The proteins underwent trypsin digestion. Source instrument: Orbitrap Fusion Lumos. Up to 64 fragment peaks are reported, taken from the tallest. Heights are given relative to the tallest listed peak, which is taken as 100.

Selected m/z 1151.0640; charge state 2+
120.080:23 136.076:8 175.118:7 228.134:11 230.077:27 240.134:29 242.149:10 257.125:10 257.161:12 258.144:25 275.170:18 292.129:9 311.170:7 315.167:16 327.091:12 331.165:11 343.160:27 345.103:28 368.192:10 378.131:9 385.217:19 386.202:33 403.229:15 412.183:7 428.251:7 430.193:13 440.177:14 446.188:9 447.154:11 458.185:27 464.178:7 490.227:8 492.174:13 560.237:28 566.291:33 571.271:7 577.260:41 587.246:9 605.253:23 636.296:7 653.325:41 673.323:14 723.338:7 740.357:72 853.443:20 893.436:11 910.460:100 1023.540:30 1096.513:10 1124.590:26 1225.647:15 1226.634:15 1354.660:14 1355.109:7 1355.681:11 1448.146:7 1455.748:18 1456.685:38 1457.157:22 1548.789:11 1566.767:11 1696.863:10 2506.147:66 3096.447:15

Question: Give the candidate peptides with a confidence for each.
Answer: FDDGGLLQTETTLGLSSYQQK
P(correct): 0.99

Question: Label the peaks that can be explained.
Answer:
910.460: y8+
740.357: y6+
577.260: a6+
653.325: y5+
386.202: y3-NH3+
566.291: y4+
1023.540: y9+
345.103: internal DDGG
343.160: internal DGGL
230.077: internal DGG
1124.590: y10+
258.144: y2-NH3+
120.080: imm. F
605.253: b6+
853.443: y7+
385.217: y3-H2O+
1455.748: y13+
275.170: y2+
1225.647: y11+
403.229: y3+
1354.660: y12+
492.174: b5+
257.161: y2-H2O+
228.134: internal GGL
1566.767: y14-NH3+
893.436: y8-NH3+
1696.863: y15+
242.149: internal LQ
257.125: internal QQ
587.246: b6-H2O+
292.129: internal YQ
378.131: b3+
136.076: imm. Y
464.178: a5+
636.296: y5-NH3+
723.338: y6-NH3+

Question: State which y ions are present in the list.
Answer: y2, y3, y4, y5, y6, y7, y8, y9, y10, y11, y12, y13 and y15.

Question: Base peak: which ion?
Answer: That peak, m/z 910.460, is y8+: the last 8 residues (GLSSYQQK), charge 1+.

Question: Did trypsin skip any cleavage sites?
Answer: Zero missed sites.

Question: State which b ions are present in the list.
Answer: b3, b5 and b6.